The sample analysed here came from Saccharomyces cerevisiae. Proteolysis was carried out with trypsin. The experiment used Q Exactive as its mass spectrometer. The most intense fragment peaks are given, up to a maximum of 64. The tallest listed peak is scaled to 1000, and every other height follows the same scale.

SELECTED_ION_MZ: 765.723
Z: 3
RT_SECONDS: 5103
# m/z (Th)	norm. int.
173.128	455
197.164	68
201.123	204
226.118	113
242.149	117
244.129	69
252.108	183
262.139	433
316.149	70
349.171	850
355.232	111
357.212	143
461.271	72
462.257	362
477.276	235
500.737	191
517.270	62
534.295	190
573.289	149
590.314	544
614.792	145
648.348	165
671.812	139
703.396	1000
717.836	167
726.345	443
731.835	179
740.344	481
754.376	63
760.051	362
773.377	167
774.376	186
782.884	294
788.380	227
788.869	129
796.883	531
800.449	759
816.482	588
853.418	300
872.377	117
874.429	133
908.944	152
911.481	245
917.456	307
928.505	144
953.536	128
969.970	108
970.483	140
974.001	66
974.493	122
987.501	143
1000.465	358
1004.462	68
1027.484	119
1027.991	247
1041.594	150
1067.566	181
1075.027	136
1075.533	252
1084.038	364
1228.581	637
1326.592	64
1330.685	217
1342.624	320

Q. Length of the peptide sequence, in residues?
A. 19 residues in total.

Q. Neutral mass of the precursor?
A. The calculation (m/z − 1.00728) × 3 returns 2294.147 Da.

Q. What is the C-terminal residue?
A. The residue is lysine (K).

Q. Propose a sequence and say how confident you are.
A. KLDNEREDLDNHLIQISDK
Confidence: near certain, 99%

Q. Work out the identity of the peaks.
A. internal IS-CO at 173.128, internal IS at 201.123, internal IQ at 242.149, y2-H2O at 244.129, internal NH at 252.108, y2 at 262.139, internal ISD at 316.149, y3 at 349.171, internal LIQ at 355.232, b3 at 357.212, y4 at 462.257, y8^2 at 477.276, b8^2 at 500.737, y9^2 at 534.295, y5-NH3 at 573.289, y5 at 590.314, b10^2 at 614.792, y11^2 at 648.348, b11^2 at 671.812, y6 at 703.396, b12-NH3^2 at 731.835, b12^2 at 740.344, precursor-NH3^3 at 760.051, b13-NH3^2 at 788.380, b13^2 at 796.883, y7 at 816.482, b14^2 at 853.418, b15-NH3^2 at 908.944, b15^2 at 917.456, y8 at 953.536, y16^2 at 969.970, b16^2 at 974.001, b8 at 1000.465, y17^2 at 1027.484, y17^2+i at 1027.991, b18^2 at 1075.027, b18^2+i at 1075.533, y18^2 at 1084.038, b10 at 1228.581, b11 at 1342.624

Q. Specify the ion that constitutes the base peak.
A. At m/z 703.396: y6, corresponding to the last 6 residues (IQISDK), charge 1+.

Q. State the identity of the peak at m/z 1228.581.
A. The ion observed at m/z 1228.581 is b10. It represents the first 10 residues (KLDNEREDLD), charge 1+.